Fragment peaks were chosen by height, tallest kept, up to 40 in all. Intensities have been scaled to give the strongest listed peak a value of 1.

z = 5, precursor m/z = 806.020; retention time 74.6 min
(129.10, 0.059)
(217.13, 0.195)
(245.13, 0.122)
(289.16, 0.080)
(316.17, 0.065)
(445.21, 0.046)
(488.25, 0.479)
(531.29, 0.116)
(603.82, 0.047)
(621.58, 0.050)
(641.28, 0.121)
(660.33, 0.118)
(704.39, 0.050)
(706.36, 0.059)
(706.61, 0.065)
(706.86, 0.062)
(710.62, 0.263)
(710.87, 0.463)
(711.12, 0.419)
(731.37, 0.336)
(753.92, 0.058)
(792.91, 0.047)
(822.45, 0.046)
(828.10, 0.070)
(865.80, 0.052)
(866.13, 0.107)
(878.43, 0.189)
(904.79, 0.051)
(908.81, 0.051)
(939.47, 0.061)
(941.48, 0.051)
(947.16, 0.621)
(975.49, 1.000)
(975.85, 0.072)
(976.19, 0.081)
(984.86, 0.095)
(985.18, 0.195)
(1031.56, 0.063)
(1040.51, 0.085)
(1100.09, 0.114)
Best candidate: KADAALGRPVVSNQVHFSLAHPDALEDLVPFAELENR - 90%
Modifications: none
Formula: C179H281N51O55
Bonds covered: 16 of 36
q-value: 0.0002
Protein match: Uncharacterized oxidoreductase Rv2298 (Rv2298, P9WQA7)
Position in protein: 156-192
Organism: Mycobacterium tuberculosis
Order taken from the database: K1-Q14, F17-A20, P22-A24, L34-E35, N36-R37
Annotated peaks:
(129.10, 0.059) [?]
(217.13, 0.195) [internal PF-CO]
(245.13, 0.122) [internal PF]
(289.16, 0.080) [y2]
(316.17, 0.065) [internal PFA]
(445.21, 0.046) [internal PFAE]
(488.25, 0.479) [y8²⁺]
(531.29, 0.116) [y4]
(603.82, 0.047) [?]
(621.58, 0.050) [?]
(641.28, 0.121) [internal PDALED]
(660.33, 0.118) [y5]
(704.39, 0.050) [b14²⁺]
(706.36, 0.059) [?]
(706.61, 0.065) [?]
(706.86, 0.062) [?]
(710.62, 0.263) [?]
(710.87, 0.463) [?]
(711.12, 0.419) [?]
(731.37, 0.336) [y6]
(753.92, 0.058) [b15²⁺]
(792.91, 0.047) [?]
(822.45, 0.046) [b16²⁺]
(828.10, 0.070) [b24³⁺]
(865.80, 0.052) [b25³⁺]
(866.13, 0.107) [b25³⁺ 13C]
(878.43, 0.189) [y7]
(904.79, 0.051) [?]
(908.81, 0.051) [b26³⁺]
(939.47, 0.061) [?]
(941.48, 0.051) [?]
(947.16, 0.621) [b27³⁺]
(975.49, 1.000) [y8]
(975.85, 0.072) [?]
(976.19, 0.081) [?]
(984.86, 0.095) [b28³⁺]
(985.18, 0.195) [b28³⁺ 13C]
(1031.56, 0.063) [b20²⁺]
(1040.51, 0.085) [?]
(1100.09, 0.114) [b21²⁺]

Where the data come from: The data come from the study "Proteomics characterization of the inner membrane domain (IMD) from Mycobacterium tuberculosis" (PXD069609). Organism(s): Mycobacterium tuberculosis TBR27. Sample conditions: material: inner membrane domain fraction; medium: Middlebrook 7H9 with OADC. Enzyme: trypsin. The mass spectrometer was Q Exactive.